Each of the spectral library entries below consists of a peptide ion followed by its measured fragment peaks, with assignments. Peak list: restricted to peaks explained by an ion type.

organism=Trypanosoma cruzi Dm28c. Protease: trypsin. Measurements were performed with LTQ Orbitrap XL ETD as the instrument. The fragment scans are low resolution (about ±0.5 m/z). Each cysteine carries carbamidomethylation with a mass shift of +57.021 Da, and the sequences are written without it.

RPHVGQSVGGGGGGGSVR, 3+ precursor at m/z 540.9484
<760.34, 100> [y10]
<684.53, 71> [y16²⁺]
<254.11, 37> [b2]
<488.29, 33> [b10²⁺]
<703.33, 33> [y9]
<459.56, 31> [b9²⁺]
<761.31, 30> [y10 isotope]
<589.34, 23> [y7]
<646.30, 23> [y8]
<431.41, 22> [b8²⁺]
<338.26, 20> [b6²⁺]
<490.36, 19> [b4]
<675.30, 19> [b6 or y16-H2O²⁺]
<516.83, 18> [b11²⁺]
<475.21, 14> [y5]
<704.40, 12> [y9 isotope]
<861.40, 11> [b8]
<744.39, 10> [b7-H2O]
<430.35, 10> [y11²⁺]
Estimated probability: 99%

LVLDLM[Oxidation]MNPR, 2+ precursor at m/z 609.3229
<503.45, 100> [y8²⁺]
<1005.53, 69> [y8]
<892.46, 40> [y7]
<664.34, 38> [y5]
<517.31, 33> [y4]
<272.17, 33> [y2]
<777.41, 30> [y6]
<1006.49, 29> [y8 isotope]
<386.28, 17> [y3]
<893.47, 15> [y7 isotope]
<213.10, 14> [b2]
<441.28, 14> [b4]
<946.54, 13> [b8]
<778.40, 13> [y6 isotope]
<389.38, 13> [y6²⁺]
<665.32, 13> [y5 isotope]
<832.45, 10> [b7]
<185.11, 10> [a2]
<554.39, 9> [b5]
<552.95, 8> [y9²⁺]
<518.34, 8> [y4 isotope]
<833.52, 5> [b7 isotope]
<947.53, 5> [b8 isotope]
<526.36, 5> [a5]
<326.40, 4> [b3]
<423.33, 3> [b4-H2O]
<387.38, 3> [y3 isotope]
Estimated probability: 98%

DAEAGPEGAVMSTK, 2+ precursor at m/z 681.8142
<919.43, 100> [y9]
<976.50, 90> [y10]
<1047.49, 46> [y11]
<977.44, 41> [y10 isotope]
<693.32, 31> [y7]
<920.44, 31> [y9 isotope]
<1048.51, 25> [y11 isotope]
<466.23, 24> [y4]
<444.17, 22> [b5]
<588.95, 21> [y12²⁺]
<565.36, 20> [y5]
<636.29, 19> [y6]
<387.14, 19> [b4]
<460.36, 16> [y9²⁺]
<335.18, 16> [y3]
<897.26, 16> [b10]
<316.07, 14> [b3]
<524.36, 14> [y11²⁺]
<1028.46, 12> [b11]
<798.31, 12> [b9]
<879.33, 9> [b10-H2O]
<694.42, 8> [y7 isotope]
<624.32, 8> [y13²⁺]
<426.29, 8> [b5-H2O]
<488.63, 6> [y10²⁺]
<618.34, 6> [y6-H2O]
Estimated probability: 99%

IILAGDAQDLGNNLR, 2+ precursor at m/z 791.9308
<679.04, 100> [y13²⁺]
<573.31, 90> [y5]
<1172.50, 67> [y11]
<686.40, 50> [y6]
<929.53, 48> [y8]
<801.45, 42> [y7]
<1000.55, 33> [y9]
<1173.49, 30> [y11 isotope]
<1243.58, 28> [y12]
<1010.56, 23> [b10]
<574.34, 22> [y5 isotope]
<516.33, 20> [y4]
<897.51, 19> [b9]
<802.40, 18> [y7 isotope]
<1115.52, 18> [y10]
<930.49, 16> [y8 isotope]
<1356.69, 15> [y13]
<622.47, 14> [y12²⁺]
<1244.60, 14> [y12 isotope]
<654.47, 12> [b7]
<1155.54, 12> [y11-NH3]
<687.47, 11> [y6 isotope]
<583.39, 11> [b6]
<1011.59, 10> [b10 isotope]
<340.32, 10> [b3]
<402.24, 9> [y3]
<912.54, 9> [y8-NH3]
<1357.78, 9> [y13 isotope]
<1001.55, 9> [y9 isotope]
<411.38, 8> [b4]
<636.44, 8> [b7-H2O]
<898.41, 7> [b9 isotope]
<565.41, 7> [b6-H2O]
<879.36, 7> [b9-H2O]
<764.57, 7> [b8-H2O]
<668.33, 6> [y6-H2O]
<735.45, 6> [y14²⁺]
<1408.77, 6> [b14]
<1067.61, 6> [b11]
<383.31, 6> [a4]
<1116.58, 5> [y10 isotope]
<1154.63, 5> [y11-H2O]
Estimated probability: 99%

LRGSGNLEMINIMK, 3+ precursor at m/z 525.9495
<749.40, 100> [y6]
<618.31, 66> [y5]
<414.33, 57> [b8²⁺]
<479.56, 43> [b9²⁺]
<715.53, 37> [b13²⁺]
<649.92, 35> [b12²⁺]
<698.33, 33> [b7]
<585.25, 31> [b6]
<496.39, 30> [y8²⁺]
<878.35, 26> [y7]
<327.25, 24> [b3]
<750.36, 24> [y6 isotope]
<827.34, 14> [b8]
<349.63, 13> [b7²⁺]
<391.28, 13> [y3]
<619.34, 12> [y5 isotope]
Estimated probability: 99%

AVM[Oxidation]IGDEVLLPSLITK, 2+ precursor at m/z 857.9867
<658.40, 100> [y6]
<1057.55, 43> [b10]
<771.45, 42> [y7]
<659.41, 40> [y6 isotope]
<884.57, 30> [y8]
<944.52, 24> [b9]
<831.48, 16> [b8]
<813.38, 14> [b8-H2O]
<983.63, 12> [y9]
<945.47, 12> [b9 isotope]
<732.46, 10> [b7]
<1284.77, 9> [y12]
<1285.72, 9> [y12 isotope]
<832.46, 8> [b8 isotope]
<1227.65, 8> [y11]
<1228.74, 6> [y11 isotope]
<814.44, 5> [b8-H2O isotope]
<926.54, 5> [b9-H2O]
Estimated probability: 99%